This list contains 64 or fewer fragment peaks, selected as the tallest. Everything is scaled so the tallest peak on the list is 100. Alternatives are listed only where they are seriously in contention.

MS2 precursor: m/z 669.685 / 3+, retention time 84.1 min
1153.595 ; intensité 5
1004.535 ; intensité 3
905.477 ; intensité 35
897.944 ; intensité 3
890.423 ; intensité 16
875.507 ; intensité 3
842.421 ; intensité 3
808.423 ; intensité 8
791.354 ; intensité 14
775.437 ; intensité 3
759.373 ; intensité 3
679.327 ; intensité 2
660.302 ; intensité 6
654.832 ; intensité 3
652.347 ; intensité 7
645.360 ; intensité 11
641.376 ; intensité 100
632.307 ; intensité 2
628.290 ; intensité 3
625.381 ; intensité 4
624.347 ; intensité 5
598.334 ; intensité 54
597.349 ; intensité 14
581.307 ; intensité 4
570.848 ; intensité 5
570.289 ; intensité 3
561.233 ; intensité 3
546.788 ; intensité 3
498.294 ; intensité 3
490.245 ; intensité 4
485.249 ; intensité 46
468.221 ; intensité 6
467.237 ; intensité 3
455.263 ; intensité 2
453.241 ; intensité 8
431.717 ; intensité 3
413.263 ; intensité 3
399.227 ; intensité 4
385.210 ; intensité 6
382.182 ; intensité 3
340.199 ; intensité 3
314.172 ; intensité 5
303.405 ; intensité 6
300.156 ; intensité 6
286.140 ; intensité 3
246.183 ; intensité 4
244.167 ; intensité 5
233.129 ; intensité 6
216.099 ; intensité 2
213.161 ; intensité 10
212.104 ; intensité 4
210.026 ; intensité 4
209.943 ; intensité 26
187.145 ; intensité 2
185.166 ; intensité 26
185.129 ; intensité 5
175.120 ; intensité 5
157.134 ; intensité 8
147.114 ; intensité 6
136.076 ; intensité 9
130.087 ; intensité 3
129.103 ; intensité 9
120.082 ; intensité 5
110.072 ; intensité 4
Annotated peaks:
905.477 y9
185.166 a2
645.360 y7
213.161 b2
136.076 immonium Y
129.103 y1-H2O
808.423 y8
453.241 y9++
385.210 b7++
147.114 y1
246.183 y2
628.290 internal-PNKGC[Carbamidomethyl]A
561.233 internal-PYGGGE
897.944 y17++
286.140 internal-GEV
340.199 internal-PNK
130.087 y1-NH3
Candidate: VIPNKGC[Carbamidomethyl]AYVPYGGGEVVK (prob. 90%)
PTMs: carbamidomethylation on C7 | Molecular formula: C91H143N23O26S | Theoretical neutral mass: 2006.0295 Da | Matched intensity: 26% | Bonds covered: 7 of 18 | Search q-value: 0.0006 | From protein: RE03883p (Dmel\CG13321, Q7JZZ3) | Organism: Drosophila melanogaster

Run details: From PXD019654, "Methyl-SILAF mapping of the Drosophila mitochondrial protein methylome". Species of origin: Drosophila melanogaster. The protease here was trypsin. Which fragmentation method? HCD.